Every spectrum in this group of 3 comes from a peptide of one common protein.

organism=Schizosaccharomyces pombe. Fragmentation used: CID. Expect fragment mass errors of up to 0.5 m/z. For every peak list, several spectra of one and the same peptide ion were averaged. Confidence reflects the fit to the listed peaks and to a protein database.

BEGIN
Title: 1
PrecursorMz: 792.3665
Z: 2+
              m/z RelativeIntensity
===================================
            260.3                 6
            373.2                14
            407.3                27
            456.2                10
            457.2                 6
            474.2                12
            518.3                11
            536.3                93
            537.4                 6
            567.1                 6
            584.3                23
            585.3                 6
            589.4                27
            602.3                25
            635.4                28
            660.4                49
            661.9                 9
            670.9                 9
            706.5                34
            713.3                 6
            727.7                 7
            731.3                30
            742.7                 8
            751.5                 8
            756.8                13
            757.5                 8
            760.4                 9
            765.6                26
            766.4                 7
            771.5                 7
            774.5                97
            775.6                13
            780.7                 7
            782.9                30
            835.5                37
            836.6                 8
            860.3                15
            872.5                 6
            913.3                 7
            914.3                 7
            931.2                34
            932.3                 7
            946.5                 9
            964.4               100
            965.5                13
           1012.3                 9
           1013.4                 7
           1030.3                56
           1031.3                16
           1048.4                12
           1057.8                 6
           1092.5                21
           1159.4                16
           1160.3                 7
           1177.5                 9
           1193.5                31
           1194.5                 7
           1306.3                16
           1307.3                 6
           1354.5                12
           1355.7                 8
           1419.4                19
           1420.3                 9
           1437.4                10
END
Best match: ENM(ox)TQEEAVEFLK (prob. 99%)
What each peak is:
- 260.3: y2
- 407.3: y3
- 536.3: y4
- 635.4: y5
- 706.5: y6
- 835.5: y7
- 964.4: y8
- 1092.5: y9
- 1193.5: y10
- 670.9: y11^2
- 1048.4: b9
- 1177.5: b10
- 518.3: y4-H2O
- 946.5: y8-H2O
- 661.9: y11-H2O^2
- 373.2: b3-H2O
- 474.2: b4-H2O
- 602.3: b5-H2O
- 731.3: b6-H2O
- 860.3: b7-H2O
- 1030.3: b9-H2O
- 1159.4: b10-H2O
- 782.9: precursor-H2O^2
- 537.4: y4 M+1
- 836.6: y7 M+1
- 965.5: y8 M+1
- 1031.3: b9-H2O M+1
- 1194.5: y10 M+1

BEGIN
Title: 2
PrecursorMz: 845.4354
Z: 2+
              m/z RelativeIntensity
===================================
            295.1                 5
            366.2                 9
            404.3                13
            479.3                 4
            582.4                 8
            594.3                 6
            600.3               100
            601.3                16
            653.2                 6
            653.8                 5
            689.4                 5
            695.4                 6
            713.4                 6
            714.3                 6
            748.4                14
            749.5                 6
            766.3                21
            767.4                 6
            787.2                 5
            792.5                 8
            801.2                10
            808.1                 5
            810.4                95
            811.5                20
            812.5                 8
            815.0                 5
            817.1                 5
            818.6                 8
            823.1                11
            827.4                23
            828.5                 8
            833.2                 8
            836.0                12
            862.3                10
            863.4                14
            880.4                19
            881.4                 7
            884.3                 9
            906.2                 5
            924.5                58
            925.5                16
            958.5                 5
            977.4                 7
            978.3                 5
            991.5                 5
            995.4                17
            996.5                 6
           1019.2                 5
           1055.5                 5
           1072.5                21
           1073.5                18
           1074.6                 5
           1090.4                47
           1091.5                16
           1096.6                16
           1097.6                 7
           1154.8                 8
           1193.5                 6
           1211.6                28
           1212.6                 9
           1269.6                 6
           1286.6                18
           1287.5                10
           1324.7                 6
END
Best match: FFAIDTANPIPVFTH (prob. 99%)
What each peak is:
- 404.3: y3
- 600.3: y5
- 713.4: y6
- 810.4: y7
- 924.5: y8
- 995.4: y9
- 1096.6: y10
- 1211.6: y11
- 1324.7: y12
- 295.1: b2
- 366.2: b3
- 479.3: b4
- 594.3: b5
- 766.3: b7
- 880.4: b8
- 977.4: b9
- 1090.4: b10
- 1286.6: b12
- 792.5: y7-H2O
- 1193.5: y11-H2O
- 748.4: b7-H2O
- 862.3: b8-H2O
- 863.4: b8-NH3
- 1072.5: b10-H2O
- 1269.6: b12-NH3
- 601.3: y5 M+1
- 749.5: b7-H2O M+1
- 767.4: b7 M+1
- 811.5: y7 M+1
- 881.4: b8 M+1
- 925.5: y8 M+1
- 978.3: b9 M+1
- 996.5: y9 M+1
- 1091.5: b10 M+1
- 1097.6: y10 M+1
- 1212.6: y11 M+1
- 1287.5: b12 M+1

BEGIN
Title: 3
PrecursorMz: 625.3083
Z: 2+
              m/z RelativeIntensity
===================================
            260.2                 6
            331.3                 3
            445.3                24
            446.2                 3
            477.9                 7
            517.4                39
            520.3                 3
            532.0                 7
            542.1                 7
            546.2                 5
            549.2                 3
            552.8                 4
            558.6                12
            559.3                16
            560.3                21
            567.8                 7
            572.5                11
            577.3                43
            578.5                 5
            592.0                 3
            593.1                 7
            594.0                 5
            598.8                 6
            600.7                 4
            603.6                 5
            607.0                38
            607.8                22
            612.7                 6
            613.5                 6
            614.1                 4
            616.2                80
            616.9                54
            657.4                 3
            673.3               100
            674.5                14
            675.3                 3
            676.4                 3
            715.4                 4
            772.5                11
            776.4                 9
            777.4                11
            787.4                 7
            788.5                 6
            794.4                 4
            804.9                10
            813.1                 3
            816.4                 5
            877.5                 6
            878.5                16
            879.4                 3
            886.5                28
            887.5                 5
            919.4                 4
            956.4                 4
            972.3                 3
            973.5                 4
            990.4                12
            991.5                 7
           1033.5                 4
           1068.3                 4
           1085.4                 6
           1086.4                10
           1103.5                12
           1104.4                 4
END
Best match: DTM(ox)NVDINAIK (prob. 99%)
What each peak is:
- 260.2: y2
- 331.3: y3
- 445.3: y4
- 673.3: y6
- 772.5: y7
- 886.5: y8
- 1033.5: y9
- 517.4: y9^2
- 567.8: y10^2
- 577.3: b5
- 919.4: b8
- 990.4: b9
- 1103.5: b10
- 560.3: b5-NH3
- 787.4: b7-H2O
- 1085.4: b10-H2O
- 1086.4: b10-NH3
- 549.2: a5
- 616.2: precursor-H2O^2
- 446.2: y4 M+1
- 887.5: y8 M+1
- 991.5: b9 M+1
- 1104.4: b10 M+1

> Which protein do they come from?
Probable proteasome subunit beta type-1 (pre3, O43063).

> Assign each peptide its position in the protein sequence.
DTMNVDINAIK (7-17), ENMTQEEAVEFLK (169-181), FFAIDTANPIPVFTH (212-226).

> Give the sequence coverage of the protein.
The coverage comes to 39 of 226 residues, or 17%.